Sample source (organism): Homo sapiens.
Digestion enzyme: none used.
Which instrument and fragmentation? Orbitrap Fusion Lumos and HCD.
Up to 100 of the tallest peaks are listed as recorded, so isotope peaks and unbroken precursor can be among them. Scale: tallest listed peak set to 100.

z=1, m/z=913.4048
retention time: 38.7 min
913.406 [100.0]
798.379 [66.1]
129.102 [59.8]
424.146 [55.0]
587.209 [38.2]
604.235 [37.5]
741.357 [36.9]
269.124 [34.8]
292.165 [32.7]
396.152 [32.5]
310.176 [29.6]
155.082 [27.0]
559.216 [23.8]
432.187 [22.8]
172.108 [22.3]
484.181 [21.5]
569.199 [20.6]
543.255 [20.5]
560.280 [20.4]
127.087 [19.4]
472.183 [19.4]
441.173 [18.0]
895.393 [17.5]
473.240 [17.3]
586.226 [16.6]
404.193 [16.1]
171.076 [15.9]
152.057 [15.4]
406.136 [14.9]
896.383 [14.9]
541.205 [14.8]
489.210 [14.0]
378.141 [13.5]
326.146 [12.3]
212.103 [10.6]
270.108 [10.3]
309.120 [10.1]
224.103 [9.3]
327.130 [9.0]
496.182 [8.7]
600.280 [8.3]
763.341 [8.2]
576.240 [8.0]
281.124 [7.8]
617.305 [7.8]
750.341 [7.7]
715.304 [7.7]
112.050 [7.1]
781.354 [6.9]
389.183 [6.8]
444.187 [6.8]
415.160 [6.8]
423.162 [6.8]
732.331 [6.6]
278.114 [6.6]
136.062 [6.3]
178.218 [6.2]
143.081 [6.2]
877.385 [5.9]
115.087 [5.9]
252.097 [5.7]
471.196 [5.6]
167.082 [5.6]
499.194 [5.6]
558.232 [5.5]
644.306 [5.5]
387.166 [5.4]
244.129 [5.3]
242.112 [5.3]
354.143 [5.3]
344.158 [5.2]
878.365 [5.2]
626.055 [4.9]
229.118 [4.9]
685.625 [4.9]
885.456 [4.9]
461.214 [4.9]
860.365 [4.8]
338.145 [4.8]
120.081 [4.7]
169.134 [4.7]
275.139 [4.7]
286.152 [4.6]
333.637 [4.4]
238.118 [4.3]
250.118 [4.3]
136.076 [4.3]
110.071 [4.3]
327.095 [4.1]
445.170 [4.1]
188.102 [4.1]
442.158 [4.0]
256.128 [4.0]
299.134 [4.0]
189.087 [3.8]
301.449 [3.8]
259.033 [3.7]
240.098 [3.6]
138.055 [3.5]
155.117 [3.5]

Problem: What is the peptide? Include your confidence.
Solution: DGPGNYKY
P(correct): 99%
Could also be: n/a

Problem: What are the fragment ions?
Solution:
immonium Y	136.076
internal-GPG	212.103
a(3)	242.112
internal-PGN	269.124
b(3)	270.108
y(2)-H2O	292.165
a(4)	299.134
b(4)-H2O	309.120
y(2)	310.176
internal-GPGN	326.146
b(4)	327.130
b(5)-H2O	423.162
b(5)-NH3	424.146
internal-PGNY	432.187
b(5)	441.173
y(3)	473.240
internal-PGNYK	560.280
a(6)	576.240
b(6)-H2O	586.226
b(6)-NH3	587.209
b(6)	604.235
y(5)	644.306
b(7)-NH3	715.304
b(7)	732.331
y(6)	741.357
y(7)-NH3	781.354
y(7)	798.379
parent-H2O	895.393
parent-NH3	896.383
parent	913.406

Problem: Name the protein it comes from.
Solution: Attractin (ATRN, O75882), residues 147 to 154.